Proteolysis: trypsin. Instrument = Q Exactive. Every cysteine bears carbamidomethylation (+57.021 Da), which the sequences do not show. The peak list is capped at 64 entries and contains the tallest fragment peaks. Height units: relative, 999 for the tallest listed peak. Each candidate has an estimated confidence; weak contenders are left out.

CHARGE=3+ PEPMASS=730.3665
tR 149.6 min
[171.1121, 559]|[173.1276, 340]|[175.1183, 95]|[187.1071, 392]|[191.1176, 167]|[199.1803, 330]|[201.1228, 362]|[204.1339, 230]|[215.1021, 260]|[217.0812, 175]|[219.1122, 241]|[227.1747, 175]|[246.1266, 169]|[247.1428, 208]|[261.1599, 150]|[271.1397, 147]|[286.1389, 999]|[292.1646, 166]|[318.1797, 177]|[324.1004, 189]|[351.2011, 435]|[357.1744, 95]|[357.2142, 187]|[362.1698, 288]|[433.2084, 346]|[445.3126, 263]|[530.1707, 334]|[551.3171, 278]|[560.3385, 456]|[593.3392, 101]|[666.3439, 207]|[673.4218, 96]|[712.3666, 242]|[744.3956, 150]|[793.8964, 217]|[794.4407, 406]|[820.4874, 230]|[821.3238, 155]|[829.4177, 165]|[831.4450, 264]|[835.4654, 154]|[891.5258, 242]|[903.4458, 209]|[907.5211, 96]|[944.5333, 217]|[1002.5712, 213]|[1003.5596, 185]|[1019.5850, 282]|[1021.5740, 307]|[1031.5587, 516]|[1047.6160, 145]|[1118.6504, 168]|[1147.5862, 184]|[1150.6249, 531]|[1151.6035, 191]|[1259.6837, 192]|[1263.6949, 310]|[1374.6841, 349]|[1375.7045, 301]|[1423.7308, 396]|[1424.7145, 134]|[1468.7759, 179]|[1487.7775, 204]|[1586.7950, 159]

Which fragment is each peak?
204.1339 = y2 | 351.2011 = y3 | 551.3171 = y5 | 666.3439 = y6 | 794.4407 = y7 | 907.5211 = y8 | 1021.5740 = y9 | 1150.6249 = y10 | 1263.6949 = y11 | 1423.7308 = y12 | 712.3666 = y12^2 | 1586.7950 = y13 | 793.8964 = y13^2 | 829.4177 = y14^2 | 171.1121 = b2 | 286.1389 = b3 | 187.1071 = y2-17 | 1003.5596 = y9-18 | 318.1797 = int VFA | 357.1744 = int IEN | 357.2142 = int IKD | 362.1698 = int DVF | 433.2084 = int DVFA

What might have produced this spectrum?
AVDVFAYCIENIKDSIFGK [99%]

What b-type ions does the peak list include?
b2 and b3.

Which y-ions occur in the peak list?
y2, y3, y5, y6, y7, y8, y9, y10, y11, y12, y13 and y14.

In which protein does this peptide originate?
PH domain-containing protein (MEDL_9949, A0A8S3QJW6), residues 280 to 298.